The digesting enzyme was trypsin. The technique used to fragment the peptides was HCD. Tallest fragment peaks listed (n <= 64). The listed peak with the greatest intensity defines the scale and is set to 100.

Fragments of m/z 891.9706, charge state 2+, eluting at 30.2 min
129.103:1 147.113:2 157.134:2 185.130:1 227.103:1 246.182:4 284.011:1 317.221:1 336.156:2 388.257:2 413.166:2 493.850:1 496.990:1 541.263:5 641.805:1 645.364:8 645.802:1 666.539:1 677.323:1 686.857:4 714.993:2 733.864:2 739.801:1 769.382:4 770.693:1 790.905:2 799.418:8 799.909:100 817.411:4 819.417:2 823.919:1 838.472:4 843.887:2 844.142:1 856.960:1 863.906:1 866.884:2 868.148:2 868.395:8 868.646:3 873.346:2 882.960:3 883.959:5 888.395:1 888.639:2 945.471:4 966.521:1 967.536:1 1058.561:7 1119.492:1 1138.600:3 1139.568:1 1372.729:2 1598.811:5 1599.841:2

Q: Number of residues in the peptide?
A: Length: 18 residues.

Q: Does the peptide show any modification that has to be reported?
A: Yes. What should be reported: deamidation on Q14.

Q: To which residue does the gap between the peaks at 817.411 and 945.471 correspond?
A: Subtraction gives 128.060, which matches the residue mass of glutamine (Q) (128.059).

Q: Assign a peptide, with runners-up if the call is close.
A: AIPEGEKIQGDGAQ(deam)AAVK - 0.99

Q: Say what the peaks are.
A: 129.103 y1-H2O, 147.113 y1, 157.134 a2, 185.130 b2, 227.103 internal PE, 246.182 y2, 317.221 y3, 388.257 y4, 413.166 internal PEGE, 541.263 internal PEGEK, 645.364 y7, 686.857 y14^2+, 733.864 b15^2+, 769.382 b16^2+, 790.905 y16-H2O^2+, 799.909 y16^2+, 817.411 y9, 838.472 b8, 882.960 parent-H2O^2+, 945.471 y10, 966.521 b9, 1058.561 y11, 1372.729 y14, 1598.811 y16

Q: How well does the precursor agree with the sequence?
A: Against the calculated m/z of 891.9652, the error is +6.0 ppm.

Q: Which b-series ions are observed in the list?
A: b2, b8, b9, b15 and b16.

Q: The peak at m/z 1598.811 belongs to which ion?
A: At m/z 1598.811: y16, corresponding to the last 16 residues (PEGEKIQGDGAQAAVK), charge 1+.

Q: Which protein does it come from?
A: Calcium/calmodulin-dependent protein kinase type IV (CAMK4, Q16566), residues 371 to 388.